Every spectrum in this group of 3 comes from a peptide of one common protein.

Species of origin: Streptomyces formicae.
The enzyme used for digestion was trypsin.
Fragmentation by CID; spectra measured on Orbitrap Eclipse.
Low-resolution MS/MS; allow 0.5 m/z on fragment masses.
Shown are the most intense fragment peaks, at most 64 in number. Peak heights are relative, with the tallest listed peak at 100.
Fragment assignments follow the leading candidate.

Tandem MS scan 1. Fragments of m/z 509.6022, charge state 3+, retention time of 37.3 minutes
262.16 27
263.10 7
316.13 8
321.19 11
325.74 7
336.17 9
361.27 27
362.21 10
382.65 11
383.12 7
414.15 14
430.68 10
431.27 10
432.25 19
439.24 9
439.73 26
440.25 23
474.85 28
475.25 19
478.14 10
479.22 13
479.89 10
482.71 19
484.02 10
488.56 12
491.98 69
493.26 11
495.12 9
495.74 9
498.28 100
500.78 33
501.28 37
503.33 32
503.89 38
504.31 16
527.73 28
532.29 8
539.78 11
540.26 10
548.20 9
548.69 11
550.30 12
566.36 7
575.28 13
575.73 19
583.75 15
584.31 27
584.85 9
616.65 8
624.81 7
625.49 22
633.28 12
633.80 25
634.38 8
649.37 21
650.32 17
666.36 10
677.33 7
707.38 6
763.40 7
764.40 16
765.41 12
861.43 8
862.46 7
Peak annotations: 262.16 -> y2; 325.74 -> y6++; 361.27 -> y3; 432.25 -> y4; 439.24 -> b7++; 503.33 -> y5; 532.29 -> b3-H2O; 548.20 -> b9++; 550.30 -> b3; 583.75 -> b10++; 633.28 -> b11++ or y6-NH3; 649.37 -> b4; 677.33 -> b12++; 707.38 -> y7; 763.40 -> b5; 764.40 -> y8; 861.43 -> y9-NH3
Peptide: [TMTpro]-SASVNGGM[Oxidation]AAVSR
Certainty: very strong
Alternative assignments: n/a

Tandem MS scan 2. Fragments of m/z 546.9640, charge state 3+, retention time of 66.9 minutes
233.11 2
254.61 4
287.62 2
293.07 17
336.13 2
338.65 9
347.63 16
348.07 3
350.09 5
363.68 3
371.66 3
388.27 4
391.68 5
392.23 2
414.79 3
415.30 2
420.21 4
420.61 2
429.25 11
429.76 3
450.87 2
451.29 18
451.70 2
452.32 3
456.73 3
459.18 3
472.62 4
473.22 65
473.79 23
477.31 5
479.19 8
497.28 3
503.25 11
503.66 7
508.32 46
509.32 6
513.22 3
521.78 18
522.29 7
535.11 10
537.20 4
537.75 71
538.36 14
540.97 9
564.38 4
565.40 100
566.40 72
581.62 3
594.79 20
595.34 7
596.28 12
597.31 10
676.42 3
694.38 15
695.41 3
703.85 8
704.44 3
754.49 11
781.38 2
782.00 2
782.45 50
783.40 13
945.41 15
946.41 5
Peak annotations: 254.61 -> y2++; 338.65 -> y4-H2O++; 347.63 -> y4++; 391.68 -> b4++; 429.25 -> y5++; 451.29 -> y1; 473.22 -> b5++; 508.32 -> y2; 509.32 -> y2 iso1; 522.29 -> y6++; 537.75 -> b6++; 540.97 -> p-H2O+++; 565.40 -> y3; 594.79 -> b8++ or y7-H2O++; 596.28 -> b3; 676.42 -> y4-H2O; 694.38 -> y4; 695.41 -> y4 iso1; 782.45 -> b4; 783.40 -> b4 iso1; 945.41 -> b5; 946.41 -> b5 iso1
Peptide: [TMTpro]-GAYWYEGGK[TMTpro]
Certainty: very strong
Alternative assignments: n/a

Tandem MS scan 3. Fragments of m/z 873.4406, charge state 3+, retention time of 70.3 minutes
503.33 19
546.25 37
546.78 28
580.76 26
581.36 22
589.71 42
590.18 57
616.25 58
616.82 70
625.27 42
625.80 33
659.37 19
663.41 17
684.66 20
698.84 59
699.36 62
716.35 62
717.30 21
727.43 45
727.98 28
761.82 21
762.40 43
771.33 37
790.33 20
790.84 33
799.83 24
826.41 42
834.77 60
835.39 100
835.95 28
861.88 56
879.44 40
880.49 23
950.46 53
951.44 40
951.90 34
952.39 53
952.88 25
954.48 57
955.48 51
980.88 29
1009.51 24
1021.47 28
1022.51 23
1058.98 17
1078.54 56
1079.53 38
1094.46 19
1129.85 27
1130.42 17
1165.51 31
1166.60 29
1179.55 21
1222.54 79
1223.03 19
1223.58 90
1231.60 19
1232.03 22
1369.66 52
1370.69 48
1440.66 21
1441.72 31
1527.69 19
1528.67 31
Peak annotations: 503.33 -> y5; 546.25 -> b6++; 589.71 -> b7++; 625.27 -> b8++; 659.37 -> y7; 663.41 -> b3; 698.84 -> b9++; 716.35 -> y8; 717.30 -> y8 iso1; 727.43 -> b10++; 761.82 -> b11-H2O++; 771.33 -> b11++; 790.33 -> b12-H2O++; 799.83 -> b12++; 826.41 -> b4; 835.39 -> b13++; 879.44 -> y9; 880.49 -> y9 iso1; 950.46 -> y10; 951.44 -> y10 iso1; 952.39 -> b15++; 954.48 -> b5; 980.88 -> b16++; 1021.47 -> y11; 1022.51 -> y11 iso1; 1058.98 -> b18++; 1078.54 -> y12; 1079.53 -> y12 iso1; 1094.46 -> b19++; 1129.85 -> b20++; 1165.51 -> y13; 1166.60 -> y13 iso1; 1179.55 -> b21++; 1223.03 -> b22++; 1231.60 -> b8-H2O; 1369.66 -> y15; 1370.69 -> y15 iso1; 1440.66 -> y16; 1527.69 -> y17
Peptide: [TMTpro]-WTAYQHSAFGSGAAYGGVAAVSR
Certainty: very strong
Alternative assignments: n/a

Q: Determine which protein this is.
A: Uncharacterized protein (KY5_0722c, A0A291Q1W8).

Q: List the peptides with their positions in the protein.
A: SASVNGGMAAVSR (211-223), GAYWYEGGK (294-302), WTAYQHSAFGSGAAYGGVAAVSR (303-325).

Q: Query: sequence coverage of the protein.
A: They cover 45 of 363 residues (12%).